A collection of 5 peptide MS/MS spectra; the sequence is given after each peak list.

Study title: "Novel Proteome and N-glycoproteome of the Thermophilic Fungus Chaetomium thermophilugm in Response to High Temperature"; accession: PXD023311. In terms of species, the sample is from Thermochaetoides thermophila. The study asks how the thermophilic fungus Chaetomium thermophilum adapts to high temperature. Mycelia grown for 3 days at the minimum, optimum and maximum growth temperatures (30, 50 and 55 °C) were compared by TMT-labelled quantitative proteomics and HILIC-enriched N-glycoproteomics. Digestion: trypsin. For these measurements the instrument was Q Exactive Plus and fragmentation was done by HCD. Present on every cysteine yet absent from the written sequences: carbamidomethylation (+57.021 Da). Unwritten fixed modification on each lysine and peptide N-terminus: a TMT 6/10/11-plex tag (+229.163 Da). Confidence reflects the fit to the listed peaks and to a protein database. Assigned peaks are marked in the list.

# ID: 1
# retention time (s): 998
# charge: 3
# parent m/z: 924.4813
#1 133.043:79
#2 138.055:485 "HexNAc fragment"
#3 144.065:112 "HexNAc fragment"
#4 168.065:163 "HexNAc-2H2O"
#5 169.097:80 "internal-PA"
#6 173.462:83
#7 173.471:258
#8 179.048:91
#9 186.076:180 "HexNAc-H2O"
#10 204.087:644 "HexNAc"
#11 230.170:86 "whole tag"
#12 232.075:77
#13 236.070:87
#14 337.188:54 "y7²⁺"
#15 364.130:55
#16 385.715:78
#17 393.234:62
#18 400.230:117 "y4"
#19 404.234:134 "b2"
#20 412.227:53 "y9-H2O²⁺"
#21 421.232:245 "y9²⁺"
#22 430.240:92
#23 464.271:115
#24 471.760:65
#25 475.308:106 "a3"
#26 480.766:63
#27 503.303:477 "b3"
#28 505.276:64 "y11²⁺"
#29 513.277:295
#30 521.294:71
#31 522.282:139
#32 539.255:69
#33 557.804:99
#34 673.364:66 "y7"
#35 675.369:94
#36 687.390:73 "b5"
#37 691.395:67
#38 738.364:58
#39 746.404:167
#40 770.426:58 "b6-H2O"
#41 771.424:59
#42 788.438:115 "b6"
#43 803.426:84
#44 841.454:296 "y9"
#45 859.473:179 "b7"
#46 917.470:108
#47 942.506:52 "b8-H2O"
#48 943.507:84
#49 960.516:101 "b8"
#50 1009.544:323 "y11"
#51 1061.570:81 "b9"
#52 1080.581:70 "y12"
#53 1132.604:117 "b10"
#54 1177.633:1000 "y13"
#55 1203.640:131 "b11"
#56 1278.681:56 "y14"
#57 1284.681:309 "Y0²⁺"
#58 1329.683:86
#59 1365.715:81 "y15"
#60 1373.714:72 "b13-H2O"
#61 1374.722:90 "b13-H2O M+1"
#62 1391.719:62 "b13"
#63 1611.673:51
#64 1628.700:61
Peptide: SSVPSTATTAASTPAPAPATTAPAGR + O-linked sugar of composition HexNAc1 (+203.079 Da) (site open) (0.90)

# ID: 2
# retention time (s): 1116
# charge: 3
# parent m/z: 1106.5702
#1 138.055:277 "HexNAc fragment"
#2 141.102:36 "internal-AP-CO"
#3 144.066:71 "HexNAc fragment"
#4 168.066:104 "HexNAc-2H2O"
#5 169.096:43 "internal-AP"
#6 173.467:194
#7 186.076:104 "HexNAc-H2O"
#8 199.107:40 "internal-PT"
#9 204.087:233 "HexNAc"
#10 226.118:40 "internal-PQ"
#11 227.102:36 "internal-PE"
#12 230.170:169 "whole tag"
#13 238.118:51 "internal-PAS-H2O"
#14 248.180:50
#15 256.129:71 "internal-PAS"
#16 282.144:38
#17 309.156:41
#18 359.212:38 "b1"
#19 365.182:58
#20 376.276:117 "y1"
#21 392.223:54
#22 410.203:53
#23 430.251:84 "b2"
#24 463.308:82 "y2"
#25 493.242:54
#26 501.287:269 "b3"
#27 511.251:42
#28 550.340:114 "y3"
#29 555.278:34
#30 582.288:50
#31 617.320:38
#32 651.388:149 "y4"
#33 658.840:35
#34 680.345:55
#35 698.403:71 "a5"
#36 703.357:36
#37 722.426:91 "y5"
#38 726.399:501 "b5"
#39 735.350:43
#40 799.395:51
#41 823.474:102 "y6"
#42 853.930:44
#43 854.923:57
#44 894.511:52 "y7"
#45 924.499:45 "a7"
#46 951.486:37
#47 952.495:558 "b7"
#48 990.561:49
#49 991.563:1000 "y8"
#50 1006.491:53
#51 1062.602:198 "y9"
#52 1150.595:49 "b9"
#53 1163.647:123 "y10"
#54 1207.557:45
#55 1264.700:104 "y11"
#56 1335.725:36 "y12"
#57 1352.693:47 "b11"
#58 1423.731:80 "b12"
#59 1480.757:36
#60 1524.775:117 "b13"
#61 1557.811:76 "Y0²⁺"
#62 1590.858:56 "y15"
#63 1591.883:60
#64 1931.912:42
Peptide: EAAPQPEPTTTATPASATTAPATATSSK and O-linked sugar of composition HexNAc1 (+203.079 Da), position not fixed by the fragments (0.90)

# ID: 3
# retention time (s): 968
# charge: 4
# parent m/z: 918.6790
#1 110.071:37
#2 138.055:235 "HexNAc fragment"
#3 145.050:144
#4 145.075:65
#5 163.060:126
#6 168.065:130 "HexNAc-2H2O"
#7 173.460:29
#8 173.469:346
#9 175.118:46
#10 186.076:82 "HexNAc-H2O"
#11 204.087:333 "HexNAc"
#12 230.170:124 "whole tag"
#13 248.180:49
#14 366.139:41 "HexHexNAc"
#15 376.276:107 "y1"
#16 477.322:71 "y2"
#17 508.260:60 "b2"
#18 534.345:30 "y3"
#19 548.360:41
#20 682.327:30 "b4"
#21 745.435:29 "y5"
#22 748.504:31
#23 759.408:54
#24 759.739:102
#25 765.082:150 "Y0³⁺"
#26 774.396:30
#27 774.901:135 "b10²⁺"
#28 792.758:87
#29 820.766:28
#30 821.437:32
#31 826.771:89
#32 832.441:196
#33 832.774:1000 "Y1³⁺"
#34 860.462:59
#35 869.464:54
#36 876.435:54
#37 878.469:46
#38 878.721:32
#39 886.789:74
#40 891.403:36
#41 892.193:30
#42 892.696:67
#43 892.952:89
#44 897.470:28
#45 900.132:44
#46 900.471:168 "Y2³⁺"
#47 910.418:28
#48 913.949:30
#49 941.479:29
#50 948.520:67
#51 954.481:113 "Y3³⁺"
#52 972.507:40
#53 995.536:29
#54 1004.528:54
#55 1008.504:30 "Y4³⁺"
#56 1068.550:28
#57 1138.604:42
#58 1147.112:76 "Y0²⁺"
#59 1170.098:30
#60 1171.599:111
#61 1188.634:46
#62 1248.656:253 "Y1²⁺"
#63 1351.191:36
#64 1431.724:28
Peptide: YDSSASSTYKPN(+1378.48)GTK (0.90)
Mods: an N-glycan of composition HexNAc2Hex6 on N12
Precursor error: -2.6 ppm

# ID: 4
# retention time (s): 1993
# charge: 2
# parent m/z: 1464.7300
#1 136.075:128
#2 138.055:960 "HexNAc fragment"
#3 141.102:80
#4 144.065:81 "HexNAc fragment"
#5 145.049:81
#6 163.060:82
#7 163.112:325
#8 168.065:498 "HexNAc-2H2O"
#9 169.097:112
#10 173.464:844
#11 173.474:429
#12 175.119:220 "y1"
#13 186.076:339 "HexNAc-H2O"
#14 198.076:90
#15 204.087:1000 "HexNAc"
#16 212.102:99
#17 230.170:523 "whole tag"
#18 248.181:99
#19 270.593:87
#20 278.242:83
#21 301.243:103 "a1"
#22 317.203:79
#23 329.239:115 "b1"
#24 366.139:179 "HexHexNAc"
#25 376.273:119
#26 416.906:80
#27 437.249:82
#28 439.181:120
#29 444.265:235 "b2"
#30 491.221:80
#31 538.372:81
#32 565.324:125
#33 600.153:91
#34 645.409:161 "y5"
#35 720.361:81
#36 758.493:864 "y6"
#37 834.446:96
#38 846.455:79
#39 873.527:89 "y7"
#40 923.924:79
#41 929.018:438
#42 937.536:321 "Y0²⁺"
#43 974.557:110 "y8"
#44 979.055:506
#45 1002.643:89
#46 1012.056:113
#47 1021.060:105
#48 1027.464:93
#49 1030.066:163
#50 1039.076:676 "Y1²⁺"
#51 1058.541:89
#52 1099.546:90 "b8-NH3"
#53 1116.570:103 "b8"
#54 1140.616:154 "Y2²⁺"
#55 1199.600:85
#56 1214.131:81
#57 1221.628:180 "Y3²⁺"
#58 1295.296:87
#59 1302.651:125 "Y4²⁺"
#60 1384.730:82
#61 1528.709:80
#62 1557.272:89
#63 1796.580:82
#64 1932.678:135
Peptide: VDNQTLTDIPLFLR carrying about 1054 Da of N-glycan of unsettled composition (0.90)

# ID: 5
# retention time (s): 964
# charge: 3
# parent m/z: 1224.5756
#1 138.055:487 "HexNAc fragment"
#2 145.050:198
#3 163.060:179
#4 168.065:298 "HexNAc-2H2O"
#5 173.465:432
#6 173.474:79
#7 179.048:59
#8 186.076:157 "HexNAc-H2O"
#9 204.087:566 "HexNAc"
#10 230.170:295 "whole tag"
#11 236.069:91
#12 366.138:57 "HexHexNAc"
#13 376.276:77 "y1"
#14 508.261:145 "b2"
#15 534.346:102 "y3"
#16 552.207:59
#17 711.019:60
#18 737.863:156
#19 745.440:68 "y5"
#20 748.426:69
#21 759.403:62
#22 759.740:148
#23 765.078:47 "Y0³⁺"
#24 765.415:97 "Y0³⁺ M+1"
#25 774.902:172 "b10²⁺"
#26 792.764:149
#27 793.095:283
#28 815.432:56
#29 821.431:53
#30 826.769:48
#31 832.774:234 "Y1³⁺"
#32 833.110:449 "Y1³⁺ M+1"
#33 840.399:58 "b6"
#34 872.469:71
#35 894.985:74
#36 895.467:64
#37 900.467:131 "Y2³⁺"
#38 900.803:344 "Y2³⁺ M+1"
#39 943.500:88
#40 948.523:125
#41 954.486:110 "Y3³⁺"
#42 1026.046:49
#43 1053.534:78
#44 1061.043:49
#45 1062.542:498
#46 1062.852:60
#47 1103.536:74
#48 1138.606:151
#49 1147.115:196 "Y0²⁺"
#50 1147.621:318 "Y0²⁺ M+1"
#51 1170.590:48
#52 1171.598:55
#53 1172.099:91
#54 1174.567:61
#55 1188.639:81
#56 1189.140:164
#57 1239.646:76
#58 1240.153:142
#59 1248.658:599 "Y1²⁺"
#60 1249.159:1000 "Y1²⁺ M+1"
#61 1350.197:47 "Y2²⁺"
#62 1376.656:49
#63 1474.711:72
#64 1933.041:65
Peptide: YDSSASSTYKPN(+1378.48)GTK (0.90)
Mods: an N-glycan of composition HexNAc2Hex6 on N12
Precursor error: +2.4 ppm